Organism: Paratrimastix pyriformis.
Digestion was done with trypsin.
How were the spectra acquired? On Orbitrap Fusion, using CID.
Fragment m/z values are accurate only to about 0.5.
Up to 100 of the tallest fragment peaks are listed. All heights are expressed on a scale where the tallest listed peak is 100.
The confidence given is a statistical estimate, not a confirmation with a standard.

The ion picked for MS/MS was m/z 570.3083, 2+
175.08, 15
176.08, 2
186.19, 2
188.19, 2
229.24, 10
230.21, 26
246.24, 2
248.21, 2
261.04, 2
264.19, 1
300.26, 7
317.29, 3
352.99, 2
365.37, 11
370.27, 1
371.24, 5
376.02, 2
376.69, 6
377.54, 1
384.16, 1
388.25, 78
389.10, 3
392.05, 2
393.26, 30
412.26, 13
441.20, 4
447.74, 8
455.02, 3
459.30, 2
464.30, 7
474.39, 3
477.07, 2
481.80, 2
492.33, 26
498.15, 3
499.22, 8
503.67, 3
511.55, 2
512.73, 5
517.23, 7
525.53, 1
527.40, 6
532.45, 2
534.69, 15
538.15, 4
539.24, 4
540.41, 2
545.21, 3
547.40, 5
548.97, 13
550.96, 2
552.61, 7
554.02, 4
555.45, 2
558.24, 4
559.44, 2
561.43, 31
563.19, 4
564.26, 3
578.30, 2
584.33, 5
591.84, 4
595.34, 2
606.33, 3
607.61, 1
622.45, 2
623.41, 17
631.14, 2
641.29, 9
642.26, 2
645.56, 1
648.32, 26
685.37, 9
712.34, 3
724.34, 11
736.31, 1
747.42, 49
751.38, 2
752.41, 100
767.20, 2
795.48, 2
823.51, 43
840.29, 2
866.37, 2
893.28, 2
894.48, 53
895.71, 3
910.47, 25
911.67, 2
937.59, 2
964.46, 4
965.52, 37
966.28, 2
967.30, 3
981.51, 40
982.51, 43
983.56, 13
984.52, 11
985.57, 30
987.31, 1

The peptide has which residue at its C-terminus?
Arginine [R].

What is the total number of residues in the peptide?
8 residues long.

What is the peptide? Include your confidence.
(tmt)-YVMEAAAR
ID confidence: 99%

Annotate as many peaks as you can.
752.41 = b4, 388.25 = y4, 894.48 = b6, 747.42 = y7, 823.51 = b5, 965.52 = b7, 561.43 = precursor-H2O^2, 393.26 = b1, 648.32 = y6, 492.33 = b2, 623.41 = b3, 175.08 = y1, 365.37 = a1 or y7-H2O^2, 229.24 = y2-NH3, 499.22 = y5-H2O, 517.23 = y5, 300.26 = y3-NH3, 464.30 = a2, 371.24 = y4-NH3, 389.10 = y4 M+1, 474.39 = b2-H2O, 317.29 = y3

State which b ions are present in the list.
b1, b2, b3, b4, b5, b6 and b7.

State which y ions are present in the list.
y1, y3, y4, y5, y6 and y7.

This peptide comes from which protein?
Cell wall regulatory locus protein (PAPYR_3051, A0ABQ8UNN9), residues 188 to 195.